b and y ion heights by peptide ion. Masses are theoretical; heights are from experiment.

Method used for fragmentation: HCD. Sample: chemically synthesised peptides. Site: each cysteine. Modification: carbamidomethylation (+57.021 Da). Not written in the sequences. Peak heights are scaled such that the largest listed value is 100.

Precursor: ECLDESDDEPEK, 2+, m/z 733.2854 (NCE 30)
[147.113, 8] (y(1))
[276.155, 4] (y(2))
[290.081, 52] (b(2))
[373.208, 79] (y(3))
[403.165, 4] (b(3))
[502.251, 18] (y(4))
[518.192, 5] (b(4))
[588.749, 2] (y(10)²⁺)
[617.278, 18] (y(5))
[647.234, 1] (b(5))
[668.764, 6] (y(11)²⁺)
[732.305, 21] (y(6))
[819.337, 73] (y(7))
[948.379, 44] (y(8))
[964.320, 1] (b(8))
[1063.406, 100] (y(9))
[1093.363, 1] (b(9))
[1176.490, 60] (y(10))

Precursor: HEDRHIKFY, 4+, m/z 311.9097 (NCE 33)
[182.081, 25] (y(1))
[225.770, 12] (b(5)³⁺)
[267.109, 52] (b(2))
[269.622, 37] (b(4)²⁺)
[329.150, 12] (y(2))
[338.152, 67] (b(5)²⁺)
[355.186, 4] (b(8)³⁺)
[382.136, 25] (b(3))
[394.694, 14] (b(6)²⁺)
[457.245, 8] (y(3))
[458.741, 9] (b(7)²⁺)
[538.237, 100] (b(4))
[675.296, 48] (b(5))
[788.380, 2] (b(6))

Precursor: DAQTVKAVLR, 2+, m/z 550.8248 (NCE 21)
[175.119, 10] (y(1))
[187.071, 6] (b(2))
[315.130, 8] (b(3))
[393.763, 8] (y(7)²⁺)
[416.178, 11] (b(4))
[457.793, 41] (y(8)²⁺)
[458.309, 37] (y(4))
[493.311, 100] (y(9)²⁺)
[515.246, 9] (b(5))
[586.404, 60] (y(5))
[685.472, 24] (y(6))
[714.378, 7] (b(7))
[786.520, 58] (y(7))
[926.531, 10] (b(9))

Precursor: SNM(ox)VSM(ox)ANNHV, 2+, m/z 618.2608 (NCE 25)
[202.082, 18] (b(2))
[255.145, 5] (y(2))
[349.118, 54] (b(3))
[369.188, 4] (y(3))
[394.671, 1] (y(7)²⁺)
[448.186, 28] (b(4))
[483.231, 12] (y(4))
[517.723, 50] (y(9)²⁺)
[535.218, 4] (b(5))
[554.268, 19] (y(5))
[559.721, 6] (b(10)²⁺)
[574.745, 9] (y(10)²⁺)
[682.253, 3] (b(6))
[701.304, 17] (y(6))
[753.291, 4] (b(7))
[788.336, 100] (y(7))
[867.333, 1] (b(8))
[887.404, 40] (y(8))
[981.376, 1] (b(9))
[1034.439, 11] (y(9))